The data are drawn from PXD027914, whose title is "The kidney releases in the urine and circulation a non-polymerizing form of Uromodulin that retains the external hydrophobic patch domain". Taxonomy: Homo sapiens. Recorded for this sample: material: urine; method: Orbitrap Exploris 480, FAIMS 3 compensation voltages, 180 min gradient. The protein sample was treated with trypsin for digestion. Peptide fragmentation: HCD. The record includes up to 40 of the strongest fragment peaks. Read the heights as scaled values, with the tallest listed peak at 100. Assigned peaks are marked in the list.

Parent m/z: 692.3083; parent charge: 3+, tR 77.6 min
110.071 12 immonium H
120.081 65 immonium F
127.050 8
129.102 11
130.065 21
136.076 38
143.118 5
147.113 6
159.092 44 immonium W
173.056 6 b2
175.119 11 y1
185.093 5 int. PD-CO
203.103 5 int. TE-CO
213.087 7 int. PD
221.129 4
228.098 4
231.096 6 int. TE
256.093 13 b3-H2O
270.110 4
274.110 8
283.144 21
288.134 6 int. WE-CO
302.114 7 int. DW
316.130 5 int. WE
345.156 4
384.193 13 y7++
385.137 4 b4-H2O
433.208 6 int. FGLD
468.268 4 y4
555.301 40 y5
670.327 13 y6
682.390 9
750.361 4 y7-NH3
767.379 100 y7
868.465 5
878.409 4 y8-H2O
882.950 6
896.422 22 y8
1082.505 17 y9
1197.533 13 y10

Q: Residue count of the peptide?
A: A total of 19 residues.

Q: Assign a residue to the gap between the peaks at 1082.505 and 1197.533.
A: The gap amounts to 115.028; the matching residue is aspartate (D) at residue mass 115.027.

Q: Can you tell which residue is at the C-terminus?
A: R = arginine.

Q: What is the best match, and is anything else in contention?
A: GDTEGTFGLDWEPDSGHVR, 0.99

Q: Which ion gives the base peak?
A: mz=767.379; ion=y7; description=the last 7 residues (PDSGHVR), charge 1+

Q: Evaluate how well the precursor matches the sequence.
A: The error is +0.1 ppm relative to the theoretical m/z of 692.3082.

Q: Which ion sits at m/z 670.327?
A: The signal at m/z 670.327 corresponds to y6, namely the last 6 residues (DSGHVR), charge 1+.